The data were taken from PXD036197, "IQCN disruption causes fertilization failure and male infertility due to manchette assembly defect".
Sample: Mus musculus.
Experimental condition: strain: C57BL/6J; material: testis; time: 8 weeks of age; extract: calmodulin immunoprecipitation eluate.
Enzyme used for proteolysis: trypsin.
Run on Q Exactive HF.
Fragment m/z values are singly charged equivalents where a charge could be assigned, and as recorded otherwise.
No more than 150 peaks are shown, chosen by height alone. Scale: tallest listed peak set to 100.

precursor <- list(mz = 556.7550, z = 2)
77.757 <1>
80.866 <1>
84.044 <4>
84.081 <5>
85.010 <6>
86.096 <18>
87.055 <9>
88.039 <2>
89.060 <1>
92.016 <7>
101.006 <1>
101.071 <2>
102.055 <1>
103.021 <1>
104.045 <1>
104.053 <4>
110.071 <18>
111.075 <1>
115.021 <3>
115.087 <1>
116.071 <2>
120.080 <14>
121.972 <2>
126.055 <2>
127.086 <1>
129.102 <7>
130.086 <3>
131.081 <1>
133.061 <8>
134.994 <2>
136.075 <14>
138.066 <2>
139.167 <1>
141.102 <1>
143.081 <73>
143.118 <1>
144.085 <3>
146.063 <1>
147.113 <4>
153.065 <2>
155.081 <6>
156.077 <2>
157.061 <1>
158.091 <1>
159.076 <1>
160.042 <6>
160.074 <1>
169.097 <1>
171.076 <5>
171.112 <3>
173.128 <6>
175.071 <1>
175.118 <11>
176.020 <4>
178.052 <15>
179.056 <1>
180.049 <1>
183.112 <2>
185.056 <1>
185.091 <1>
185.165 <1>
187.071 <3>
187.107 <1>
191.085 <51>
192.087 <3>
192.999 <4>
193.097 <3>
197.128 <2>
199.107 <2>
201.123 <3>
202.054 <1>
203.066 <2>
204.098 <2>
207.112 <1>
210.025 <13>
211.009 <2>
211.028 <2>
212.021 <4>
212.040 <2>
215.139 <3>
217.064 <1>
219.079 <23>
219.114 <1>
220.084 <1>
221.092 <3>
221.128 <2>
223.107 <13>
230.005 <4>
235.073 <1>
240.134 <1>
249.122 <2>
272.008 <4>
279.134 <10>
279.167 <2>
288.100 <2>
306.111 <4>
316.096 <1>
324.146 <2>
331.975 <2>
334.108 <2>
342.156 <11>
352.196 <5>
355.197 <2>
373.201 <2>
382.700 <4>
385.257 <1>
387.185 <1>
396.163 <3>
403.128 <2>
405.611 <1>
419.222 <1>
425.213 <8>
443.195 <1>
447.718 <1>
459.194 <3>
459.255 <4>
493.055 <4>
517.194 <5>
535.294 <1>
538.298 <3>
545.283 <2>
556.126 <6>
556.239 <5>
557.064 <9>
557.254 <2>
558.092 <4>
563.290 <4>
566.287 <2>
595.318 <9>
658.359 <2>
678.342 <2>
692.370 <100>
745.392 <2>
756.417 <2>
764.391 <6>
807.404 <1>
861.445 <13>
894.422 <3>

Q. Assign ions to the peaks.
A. 175.118 [y1], 425.213 [y3], 538.298 [y4], 595.318 [y5], 692.370 [y6], 807.404 [y7], 894.422 [y8], 447.718 [y8^2+], 219.079 [b2], 306.111 [b3], 158.091 [y1-NH3], 288.100 [b3-H2O], 403.128 [b4-H2O], 191.085 [a2], 316.096 [internal-MSD-H2O], 334.108 [internal-MSD], 355.197 [internal-PGIS], 86.096 [L/I immonium], 88.039 [D immonium], 104.053 [M immonium], 136.075 [Y immonium], 192.087 [a2 13C], 220.084 [b2 13C]

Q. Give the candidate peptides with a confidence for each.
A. SMSDPGISYR (confidence 99%)

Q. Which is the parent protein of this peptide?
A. Pyruvate dehydrogenase E1 component subunit alpha, testis-specific form, mitochondrial (Pdha2, P35487), residues 294 to 303.

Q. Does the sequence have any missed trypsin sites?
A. It has none.

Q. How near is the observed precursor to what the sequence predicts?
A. The calculated m/z equals 556.7557; accordingly, the error equals -1.2 ppm.